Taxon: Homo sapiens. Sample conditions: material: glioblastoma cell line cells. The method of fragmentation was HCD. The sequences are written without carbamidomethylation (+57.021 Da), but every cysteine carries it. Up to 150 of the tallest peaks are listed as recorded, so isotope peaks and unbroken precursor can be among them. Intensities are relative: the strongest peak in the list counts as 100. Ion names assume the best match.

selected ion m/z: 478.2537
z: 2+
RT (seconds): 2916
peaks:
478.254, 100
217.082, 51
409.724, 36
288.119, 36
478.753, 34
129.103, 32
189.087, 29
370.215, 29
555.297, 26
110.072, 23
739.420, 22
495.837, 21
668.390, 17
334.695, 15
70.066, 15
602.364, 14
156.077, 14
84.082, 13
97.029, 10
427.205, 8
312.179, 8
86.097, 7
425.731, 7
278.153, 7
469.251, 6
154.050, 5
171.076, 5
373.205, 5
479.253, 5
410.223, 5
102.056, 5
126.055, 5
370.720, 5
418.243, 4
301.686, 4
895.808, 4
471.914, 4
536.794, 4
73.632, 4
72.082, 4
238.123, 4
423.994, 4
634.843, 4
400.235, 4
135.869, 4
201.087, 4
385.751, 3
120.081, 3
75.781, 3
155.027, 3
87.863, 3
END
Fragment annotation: 84.082 -> imm K-NH3 | 86.097 -> imm L/I | 102.056 -> imm E | 110.072 -> imm H | 156.077 -> y1 | 189.087 -> a2 | 201.087 -> internal-EA | 217.082 -> b2 | 278.153 -> y4²⁺ | 288.119 -> b3 | 312.179 -> y2 | 334.695 -> y5²⁺ | 370.215 -> y6²⁺ | 425.731 -> y7-H2O²⁺ | 427.205 -> y3 | 469.251 -> parent-H2O²⁺ | 478.254 -> parent²⁺ | 478.753 -> parent²⁺+i | 479.253 -> parent²⁺+2i | 555.297 -> y4 | 668.390 -> y5 | 739.420 -> y6
Top candidate: SEALKDRH
Match confidence: confident, 99%
Modifications: none; Formula: C39H66N14O14; Intensity explained: 68%; From protein: Cytoplasmic dynein 1 heavy chain 1 (DYNC1H1, Q14204); Position in protein: 1405-1412; Neutral mass: 954.493 Da; Order not fixed by the main ion series: S1-E2